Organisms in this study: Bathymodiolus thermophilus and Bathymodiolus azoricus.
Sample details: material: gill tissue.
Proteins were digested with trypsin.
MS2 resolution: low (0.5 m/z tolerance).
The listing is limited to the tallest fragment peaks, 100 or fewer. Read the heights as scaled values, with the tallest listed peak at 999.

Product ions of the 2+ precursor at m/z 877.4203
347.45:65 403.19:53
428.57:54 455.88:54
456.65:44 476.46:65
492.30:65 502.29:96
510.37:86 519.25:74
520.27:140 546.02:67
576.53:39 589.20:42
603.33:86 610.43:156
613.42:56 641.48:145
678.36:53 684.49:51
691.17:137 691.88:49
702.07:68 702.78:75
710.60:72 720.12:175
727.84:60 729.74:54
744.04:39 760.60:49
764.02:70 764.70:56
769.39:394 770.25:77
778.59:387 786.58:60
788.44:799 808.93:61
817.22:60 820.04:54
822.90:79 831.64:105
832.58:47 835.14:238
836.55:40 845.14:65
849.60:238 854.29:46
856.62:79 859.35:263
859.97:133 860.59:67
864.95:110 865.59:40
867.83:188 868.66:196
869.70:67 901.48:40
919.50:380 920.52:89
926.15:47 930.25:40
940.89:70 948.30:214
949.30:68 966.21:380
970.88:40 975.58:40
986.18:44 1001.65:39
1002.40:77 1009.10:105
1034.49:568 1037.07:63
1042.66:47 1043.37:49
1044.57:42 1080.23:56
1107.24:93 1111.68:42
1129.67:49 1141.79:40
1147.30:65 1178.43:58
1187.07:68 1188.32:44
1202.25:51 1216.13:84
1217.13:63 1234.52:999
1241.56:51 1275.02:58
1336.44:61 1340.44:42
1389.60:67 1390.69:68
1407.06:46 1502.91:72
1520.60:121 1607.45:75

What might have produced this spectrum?
SEFGVSLDMPDGTALSK
Est. probability: 99%
Alternatives: none close

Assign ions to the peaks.
519.25 = y5, 691.17 = y7, 788.44 = y8, 919.50 = y9, 1034.49 = y10, 1234.52 = y12, 1390.69 = y14, 769.39 = y15^2, 520.27 = b5, 720.12 = b7, 835.14 = b8, 966.21 = b9, 1178.43 = b11, 1336.44 = b13, 1520.60 = b15, 901.48 = y9-H2O, 403.19 = b4-H2O, 589.20 = b6-H2O, 817.22 = b8-H2O, 948.30 = b9-H2O, 1389.60 = b14-H2O, 492.30 = a5, 502.29 = b5-H2O or y5-NH3, 868.66 = precursor-H2O^2, 920.52 = y9 13C, 949.30 = b9-H2O 13C

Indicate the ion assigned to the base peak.
m/z 1234.52 is labelled y12, which refers to the last 12 residues (SLDMPDGTALSK), charge 1+.

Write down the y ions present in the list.
y5, y7, y8, y9, y10, y12, y14 and y15.

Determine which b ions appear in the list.
b5, b7, b8, b9, b11, b13 and b15.

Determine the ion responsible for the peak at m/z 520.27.
The peak at m/z 520.27 is assigned to b5, which represents the first 5 residues (SEFGV), charge 1+.